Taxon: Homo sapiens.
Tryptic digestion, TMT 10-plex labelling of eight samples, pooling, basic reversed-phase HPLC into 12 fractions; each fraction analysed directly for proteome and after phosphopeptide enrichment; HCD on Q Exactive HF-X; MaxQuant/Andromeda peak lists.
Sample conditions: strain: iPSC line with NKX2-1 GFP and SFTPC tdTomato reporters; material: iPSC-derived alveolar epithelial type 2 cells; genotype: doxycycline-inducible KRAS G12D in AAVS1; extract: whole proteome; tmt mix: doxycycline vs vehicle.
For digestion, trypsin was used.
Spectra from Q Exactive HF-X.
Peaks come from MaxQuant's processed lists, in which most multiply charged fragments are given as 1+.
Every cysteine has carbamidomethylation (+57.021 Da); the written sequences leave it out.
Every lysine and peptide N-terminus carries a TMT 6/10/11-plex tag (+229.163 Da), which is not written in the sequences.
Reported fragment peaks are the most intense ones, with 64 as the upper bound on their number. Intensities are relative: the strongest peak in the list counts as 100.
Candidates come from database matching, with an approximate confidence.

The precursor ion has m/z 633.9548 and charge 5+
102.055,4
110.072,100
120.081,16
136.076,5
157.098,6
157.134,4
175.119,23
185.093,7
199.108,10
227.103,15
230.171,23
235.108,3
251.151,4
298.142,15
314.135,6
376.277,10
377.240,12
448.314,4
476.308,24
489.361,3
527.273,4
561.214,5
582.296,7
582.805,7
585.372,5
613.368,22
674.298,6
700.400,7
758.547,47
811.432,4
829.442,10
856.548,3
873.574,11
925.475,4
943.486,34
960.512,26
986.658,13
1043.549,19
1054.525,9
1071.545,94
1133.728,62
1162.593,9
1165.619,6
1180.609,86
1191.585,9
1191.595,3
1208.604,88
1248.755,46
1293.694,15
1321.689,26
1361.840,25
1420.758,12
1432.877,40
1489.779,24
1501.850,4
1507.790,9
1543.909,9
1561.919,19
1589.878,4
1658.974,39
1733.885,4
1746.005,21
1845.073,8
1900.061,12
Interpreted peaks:
110.072: H immonium
1071.545: b7+
1208.604: b8+
1180.609: a8+
1133.728: y7+
758.547: y4+
1248.755: y8+
1432.877: y10+
1658.974: y12+
943.486: b6+
1321.689: b9+
1361.840: y9+
476.308: b2+
1489.779: b11-H2O+
230.171: tag ion
175.119: y1+
613.368: b3+
1746.005: y13+
1043.549: a7+
1561.919: y11+
120.081: F immonium
227.103: internal PE
298.142: internal PEA
1293.694: a9+
986.658: y6+
1420.758: b10+
377.240: b1+
873.574: y5+
199.108: internal PE-CO
829.442: b5+
1507.790: b11+
1543.909: y11-H2O+
1191.585: b8-NH3+
1054.525: b7-NH3+
1845.073: y14+
700.400: b4+
185.093: internal SP
157.098: internal SP-CO
314.135: internal SPE
585.372: a3+
102.055: E immonium
527.273: b7-H2O++
925.475: b6-H2O+
811.432: b5-H2O+
251.151: internal HL
448.314: a2+
1733.885: b13+
856.548: y5-NH3+
Candidate sequences:
1. FVHSENQHLVSPEALDFLDKLLR | 99%
Modifications: only the fixed ones | Theoretical neutral mass: 3164.7388 Da | Order not shown by the fragments: K20-L22